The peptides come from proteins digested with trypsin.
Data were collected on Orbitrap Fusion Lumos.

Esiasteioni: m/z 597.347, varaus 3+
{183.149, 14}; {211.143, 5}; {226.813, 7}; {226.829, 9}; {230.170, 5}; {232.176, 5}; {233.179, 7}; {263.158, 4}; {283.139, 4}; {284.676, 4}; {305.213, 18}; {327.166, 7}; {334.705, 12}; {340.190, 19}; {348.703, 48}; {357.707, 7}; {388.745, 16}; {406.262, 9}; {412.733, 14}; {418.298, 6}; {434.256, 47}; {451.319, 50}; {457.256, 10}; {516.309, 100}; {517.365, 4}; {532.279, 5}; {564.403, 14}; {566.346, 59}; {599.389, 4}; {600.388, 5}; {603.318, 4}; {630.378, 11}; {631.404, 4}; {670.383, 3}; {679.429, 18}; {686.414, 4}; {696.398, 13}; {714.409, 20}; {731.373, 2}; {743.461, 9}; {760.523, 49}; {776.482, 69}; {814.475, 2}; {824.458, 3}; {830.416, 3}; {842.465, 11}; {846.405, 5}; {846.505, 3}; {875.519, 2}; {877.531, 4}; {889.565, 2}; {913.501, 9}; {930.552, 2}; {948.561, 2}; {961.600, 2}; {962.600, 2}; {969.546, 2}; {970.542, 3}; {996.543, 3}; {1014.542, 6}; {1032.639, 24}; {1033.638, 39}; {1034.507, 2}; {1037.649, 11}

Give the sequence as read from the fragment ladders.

Precursor m/z 597.347 at 3+ works out to 1789.019 Da neutral mass.

y series | from C-terminus | start H2O + H+ (19.018):
y1 451.319: +432.301 = K(+304.21)
y2 566.346: +115.027 = D
y3 679.429: +113.083 = L/I
y4 776.482: +97.053 = P
y5 877.531: +101.049 = T
y6 948.561: +71.030 = A
Gap between the last y ion and the whole peptide (MH+): 841.47 = residues not identified by this step

From the N-terminus, the b series, with one proton (1.007) as its origin:
b2 516.309: +515.302 = a gap, perhaps N + P, after taking off the terminal +304.21
b4 714.409: +198.100 = a gap, perhaps P + T
b5 842.465: +128.056 = Q
b6 913.501: +71.036 = A
b7 1014.542: +101.041 = T

These singly charged ions give only part of the sequence: <gap 515.302><gap 198.100>QATPLDK(+304.21). L is written for L/I.

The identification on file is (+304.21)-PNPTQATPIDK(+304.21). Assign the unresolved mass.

515.302 Da is (+304.21)-PN, whose residues add up to 515.303.
198.100 Da is PT, whose residues add up to 198.100.
The whole peptide comes to 1789.023 Da, against 1789.019 measured.

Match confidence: 99%
Peaks accounted for:
183.149,int. PI-CO
211.143,int. PI
305.213,whole tag
327.166,int. PTQ
388.745,y4++
451.319,y1
516.309,b2
566.346,y2
679.429,y3
686.414,a4
696.398,b4-H2O
714.409,b4
776.482,y4
814.475,a5
824.458,b5-H2O
842.465,b5
877.531,y5
913.501,b6
930.552,y6-H2O
948.561,y6
996.543,b7-H2O
1014.542,b7